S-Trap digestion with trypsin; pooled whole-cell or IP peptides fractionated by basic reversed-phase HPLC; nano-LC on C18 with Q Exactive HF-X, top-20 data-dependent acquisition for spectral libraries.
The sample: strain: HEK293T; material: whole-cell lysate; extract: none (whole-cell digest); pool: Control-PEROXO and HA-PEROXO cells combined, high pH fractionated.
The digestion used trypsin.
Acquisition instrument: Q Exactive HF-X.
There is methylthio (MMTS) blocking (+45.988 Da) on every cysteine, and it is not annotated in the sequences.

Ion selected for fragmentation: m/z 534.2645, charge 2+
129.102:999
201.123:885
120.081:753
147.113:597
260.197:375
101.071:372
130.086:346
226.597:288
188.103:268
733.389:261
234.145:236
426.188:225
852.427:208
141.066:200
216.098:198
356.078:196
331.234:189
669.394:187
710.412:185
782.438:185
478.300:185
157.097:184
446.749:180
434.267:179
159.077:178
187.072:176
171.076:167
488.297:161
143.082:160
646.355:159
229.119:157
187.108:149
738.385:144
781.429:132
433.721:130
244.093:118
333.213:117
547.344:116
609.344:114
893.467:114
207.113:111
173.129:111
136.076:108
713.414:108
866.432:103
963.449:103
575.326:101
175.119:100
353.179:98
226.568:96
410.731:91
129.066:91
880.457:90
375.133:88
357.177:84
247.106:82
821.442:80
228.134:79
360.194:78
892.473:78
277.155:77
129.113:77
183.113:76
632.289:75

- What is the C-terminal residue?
  Lysine, symbol K.

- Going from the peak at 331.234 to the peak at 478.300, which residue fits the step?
  The gap comes to 147.066. The residue that fits is phenylalanine (F), residue mass 147.068.

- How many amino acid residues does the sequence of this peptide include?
  A total of 9 residues.

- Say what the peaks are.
  120.081: imm F, 129.102: y1-H2O, 130.086: y1-NH3, 147.113: y1, 188.103: a2, 216.098: b2, 260.197: y2, 331.234: y3, 375.133: int NEM, 478.300: y4, 609.344: y5, 738.385: y6, 852.427: y7

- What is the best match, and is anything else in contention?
  NTNEMFAIK (very strong)